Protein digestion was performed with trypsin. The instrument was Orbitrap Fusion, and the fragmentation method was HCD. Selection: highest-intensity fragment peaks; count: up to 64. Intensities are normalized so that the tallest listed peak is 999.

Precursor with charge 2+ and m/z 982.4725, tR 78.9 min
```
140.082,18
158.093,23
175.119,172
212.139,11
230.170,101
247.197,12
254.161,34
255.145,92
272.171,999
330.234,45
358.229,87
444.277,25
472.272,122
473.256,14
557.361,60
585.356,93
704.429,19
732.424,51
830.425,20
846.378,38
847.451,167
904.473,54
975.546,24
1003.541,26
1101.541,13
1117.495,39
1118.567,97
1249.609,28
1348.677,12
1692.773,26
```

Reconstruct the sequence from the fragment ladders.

For the precursor at m/z 982.4725 in charge state 2+, the neutral mass is 1962.930 Da.

Stepping through the y ions from the C-terminus, beginning from water plus a proton (19.018):
y1 175.119: +156.101 = R
y2 272.171: +97.052 = P
y? 846.378: +574.207 = a gap that this step does not resolve
y? 1117.495: +271.117 = a mass that would fit D + R
Delta (MH+ - last y): 846.44 = a gap that this step does not resolve

Stepping through the b ions from the N-terminus, beginning from a proton (1.007):
b1 358.229: +357.222 = Q with the terminal +229.16
b2 472.272: +114.043 = N
b3 585.356: +113.084 = L/I
b4 732.424: +147.068 = F
b5 847.451: +115.027 = D
b6 904.473: +57.022 = G
b7 1003.541: +99.068 = V
b8 1118.567: +115.026 = D
b9 1249.609: +131.042 = M
b10 1348.677: +99.068 = V
b? 1692.773: +344.096 = a gap that this step does not resolve
Subtracting water and the last b ion from MH+: 253.15 = a mass that would fit P + R

Reading, N- to C-terminus: [TMT6plex]-QNLFDGVDMV{344.096}PR (unresolved stretches are given as masses). Mass does not tell L from I, so L stands for either.

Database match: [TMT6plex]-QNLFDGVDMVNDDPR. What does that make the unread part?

The gap of 344.096 is NDD, calculated 344.097.
Its calculated mass is 1962.931 Da, and the precursor gives 1962.930.

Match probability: 0.99
Ion assignments: 158.093 is y1-NH3, 175.119 is y1, 230.170 is intact tag, 254.161 is y2-H2O, 255.145 is y2-NH3, 272.171 is y2, 330.234 is a1, 358.229 is b1, 444.277 is a2, 472.272 is b2, 557.361 is a3, 585.356 is b3, 704.429 is a4, 732.424 is b4, 830.425 is b5-NH3, 846.378 is y7, 847.451 is b5, 904.473 is b6, 975.546 is a7, 1003.541 is b7, 1101.541 is b8-NH3, 1117.495 is y10, 1118.567 is b8, 1249.609 is b9, 1348.677 is b10, 1692.773 is b13